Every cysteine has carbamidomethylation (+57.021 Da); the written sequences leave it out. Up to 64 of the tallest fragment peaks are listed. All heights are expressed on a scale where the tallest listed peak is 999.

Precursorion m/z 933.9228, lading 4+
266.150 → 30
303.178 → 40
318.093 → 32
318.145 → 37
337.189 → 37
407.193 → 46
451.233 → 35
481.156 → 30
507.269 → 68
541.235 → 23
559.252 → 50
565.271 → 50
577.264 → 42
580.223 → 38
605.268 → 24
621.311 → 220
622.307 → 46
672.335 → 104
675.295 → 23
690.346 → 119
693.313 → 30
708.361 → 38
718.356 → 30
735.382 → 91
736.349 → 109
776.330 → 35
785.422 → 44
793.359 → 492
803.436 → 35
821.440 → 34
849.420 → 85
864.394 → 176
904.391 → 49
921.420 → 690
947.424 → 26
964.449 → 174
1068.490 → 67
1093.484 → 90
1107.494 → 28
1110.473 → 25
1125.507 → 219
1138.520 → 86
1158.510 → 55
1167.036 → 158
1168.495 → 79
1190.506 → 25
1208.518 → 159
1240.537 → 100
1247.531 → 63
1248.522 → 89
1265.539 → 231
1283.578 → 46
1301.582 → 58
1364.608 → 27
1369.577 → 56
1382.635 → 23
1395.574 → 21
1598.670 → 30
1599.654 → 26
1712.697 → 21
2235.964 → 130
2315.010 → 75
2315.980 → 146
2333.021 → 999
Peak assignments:
- 303.178: y_2
- 507.269: y_4
- 621.311: y_5
- 793.359: y_7
- 864.394: y_8
- 921.420: y_9
- 1068.490: y_10
- 1125.507: y_11
- 1240.537: y_12
- 1369.577: y_13
- 2235.964: y_22
- 2333.021: y_23
- 407.193: b_4
- 708.361: b_7
- 821.440: b_8
- 1138.520: b_11
- 1301.582: b_12
- 776.330: y_7-NH3
- 904.391: y_9-NH3
- 1107.494: y_11-H2O
- 2315.010: y_23-H2O
- 2315.980: y_23-NH3
- 1158.510: y_23-NH3²⁺
- 318.145: b_3-H2O
- 577.264: b_6-H2O
- 690.346: b_7-H2O
- 803.436: b_8-H2O
- 1283.578: b_12-H2O
- 1382.635: b_13-H2O
- 266.150: internal PPA
- 318.093: internal SDD
- 337.189: internal PPAA
- 451.233: internal PPAAN
- 481.156: internal SDDY
- 565.271: internal PPAANN
Matches:
1. STFASTIISDDYVPPAANNGLNDEDGFGAGDNGFQR 99%
Mods: none; Molecular formula: C160H234N44O60; Matched intensity: 70%; Bond coverage: 17 of 35; Source protein: Vacuolar protein sorting-associated protein 17 (SMACR_07366, A0A8S8ZS11); Taxon: Sordaria macrospora; Precursor neutral mass: 3731.662 Da; Residues whose order the peaks leave open: S1-A4, S5-I7, S9-D11, P15-D23, G30-D31, G33-F34, Q35-R36

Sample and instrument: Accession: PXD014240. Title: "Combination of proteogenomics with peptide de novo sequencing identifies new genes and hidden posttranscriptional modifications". Derived from Sordaria macrospora. Sample details: strain: R19027 (wild type); genotype: wild type; genome: PRJNA391581; material: mycelium; time: 7 days; medium: BMM liquid medium; method: trypsin digestion, pH 8. Peptides were produced with trypsin as the protease.